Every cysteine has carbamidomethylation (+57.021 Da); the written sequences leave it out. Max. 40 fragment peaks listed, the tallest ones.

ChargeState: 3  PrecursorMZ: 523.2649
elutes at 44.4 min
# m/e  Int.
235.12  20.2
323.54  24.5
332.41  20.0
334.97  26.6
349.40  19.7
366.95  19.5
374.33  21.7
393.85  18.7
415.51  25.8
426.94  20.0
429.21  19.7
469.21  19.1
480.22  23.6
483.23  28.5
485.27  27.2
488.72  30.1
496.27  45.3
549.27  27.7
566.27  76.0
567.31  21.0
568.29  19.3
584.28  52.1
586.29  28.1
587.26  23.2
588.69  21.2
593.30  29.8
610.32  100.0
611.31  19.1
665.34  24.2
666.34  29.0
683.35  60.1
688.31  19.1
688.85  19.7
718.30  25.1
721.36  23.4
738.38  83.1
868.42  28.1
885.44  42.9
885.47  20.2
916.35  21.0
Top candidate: PHFTTVFQNSVYK
Reliability: 99%
PTMs: none; Elemental formula: C74H106N18O20; Calculated monoisotopic mass: 1566.7831 Da; Error: -6.5 ppm
Fragment annotation: 235.12 (b2) | 429.21 (int QNSV) | 483.23 (b4) | 496.27 (y4) | 566.27 (b5-H2O) | 584.28 (b5) | 593.30 (y5-NH3) | 610.32 (y5) | 665.34 (b6-H2O) | 683.35 (b6) | 721.36 (y6-NH3) | 738.38 (y6) | 868.42 (y7-NH3) | 885.44 (y7)

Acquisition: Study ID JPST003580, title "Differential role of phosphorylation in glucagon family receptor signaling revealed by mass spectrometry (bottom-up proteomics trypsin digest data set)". The sample analysed here came from Homo sapiens. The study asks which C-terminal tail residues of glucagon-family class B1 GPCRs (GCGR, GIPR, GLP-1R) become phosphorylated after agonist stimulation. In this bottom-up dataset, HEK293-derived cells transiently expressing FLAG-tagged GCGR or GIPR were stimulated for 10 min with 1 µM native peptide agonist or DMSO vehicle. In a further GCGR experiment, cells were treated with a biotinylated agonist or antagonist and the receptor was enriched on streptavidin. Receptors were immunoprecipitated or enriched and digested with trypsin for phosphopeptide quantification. FreeStyle 293-F lysates; anti-FLAG (or streptavidin) enrichment on AssayMap Bravo; reduction, alkylation, trypsin/Lys-C digest; nanoElute C18 80 min gradient on timsTOF Pro, DDA-PASEF and DIA-PASEF; Mascot search and Skyline quantification. Sample conditions: strain: FreeStyle 293-F; material: cells; treatment: biotinylated GCGR agonist; dose: 1 µM; time: 10 min. Digested with trypsin.